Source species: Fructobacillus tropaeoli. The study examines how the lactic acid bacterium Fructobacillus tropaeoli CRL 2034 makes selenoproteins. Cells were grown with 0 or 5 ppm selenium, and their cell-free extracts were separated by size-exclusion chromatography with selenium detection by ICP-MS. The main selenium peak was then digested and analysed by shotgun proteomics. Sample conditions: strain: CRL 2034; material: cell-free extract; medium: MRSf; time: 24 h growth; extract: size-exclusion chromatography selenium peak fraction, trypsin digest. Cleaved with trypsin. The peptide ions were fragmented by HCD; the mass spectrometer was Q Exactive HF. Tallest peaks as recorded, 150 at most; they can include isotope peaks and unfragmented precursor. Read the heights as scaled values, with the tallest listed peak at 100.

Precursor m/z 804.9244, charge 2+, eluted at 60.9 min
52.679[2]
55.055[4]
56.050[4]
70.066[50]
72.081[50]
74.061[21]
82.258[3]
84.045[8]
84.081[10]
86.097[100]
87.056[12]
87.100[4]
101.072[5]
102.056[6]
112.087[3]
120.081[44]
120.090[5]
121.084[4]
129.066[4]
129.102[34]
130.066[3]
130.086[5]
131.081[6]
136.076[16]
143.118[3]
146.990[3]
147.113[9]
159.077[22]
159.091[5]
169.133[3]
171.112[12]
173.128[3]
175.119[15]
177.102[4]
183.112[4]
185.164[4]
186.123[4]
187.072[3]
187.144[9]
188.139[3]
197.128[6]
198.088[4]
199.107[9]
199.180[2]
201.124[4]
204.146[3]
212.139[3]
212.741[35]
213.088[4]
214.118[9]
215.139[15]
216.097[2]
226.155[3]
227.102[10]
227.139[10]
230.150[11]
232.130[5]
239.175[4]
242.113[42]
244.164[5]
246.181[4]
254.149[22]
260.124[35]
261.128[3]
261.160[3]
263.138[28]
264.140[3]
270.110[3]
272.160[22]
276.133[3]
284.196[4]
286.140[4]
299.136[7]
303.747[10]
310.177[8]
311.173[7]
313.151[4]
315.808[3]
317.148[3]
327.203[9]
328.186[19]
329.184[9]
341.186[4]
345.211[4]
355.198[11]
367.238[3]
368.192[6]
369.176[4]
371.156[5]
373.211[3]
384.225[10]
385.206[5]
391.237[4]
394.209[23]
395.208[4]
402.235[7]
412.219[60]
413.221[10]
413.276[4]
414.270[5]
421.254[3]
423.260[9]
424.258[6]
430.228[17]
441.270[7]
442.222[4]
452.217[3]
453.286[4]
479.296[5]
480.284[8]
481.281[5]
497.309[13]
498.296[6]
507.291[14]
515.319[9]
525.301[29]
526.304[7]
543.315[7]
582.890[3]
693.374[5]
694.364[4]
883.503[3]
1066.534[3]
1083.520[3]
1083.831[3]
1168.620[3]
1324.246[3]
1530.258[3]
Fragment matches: 175.12 y1 +R, 421.25 y3 +FV, 693.37 y6 +GTN, 1066.53 y9 +PEF, 159.08 b2 +TG, 260.12 b3 +T, 373.21 b4 +L, 430.23 b5 +G, 543.32 b6 +L, 242.11 b3-18, 355.20 b4-18, 412.22 b5-18, 525.30 b6-18, 74.06 a1, 131.08 a2, 232.13 a3, 345.21 a4, 402.24 a5, 515.32 a6, 143.12 int LG-28, 171.11 int LG, 187.14 int TL-28, 197.13 int TL-18, 198.09 int TN-18, 199.11 int PE-28, 215.14 int TL, 216.10 int TN, 227.10 int PE, 254.15 int GTL-18, 272.16 int GTL, 284.20 int LGL, 329.18 int GTLG, 70.07 immonium P, 72.08 immonium V, 84.05 immonium E-18, 86.10 immonium L/I, 87.06 immonium N, 102.06 immonium E, 112.09 immonium R-17, 120.08 immonium F, 87.10 immonium L/I iso1, 121.08 immonium F iso1, 261.13 b3 iso1, 413.22 b5-18 iso1, 526.30 b6-18 iso1
Candidate sequences: {"TGTLGLPEFGTNFVR": 0.99}
Chemical formula: C73H113N19O22
Matched intensity: 58%
Bond coverage: 8 of 14
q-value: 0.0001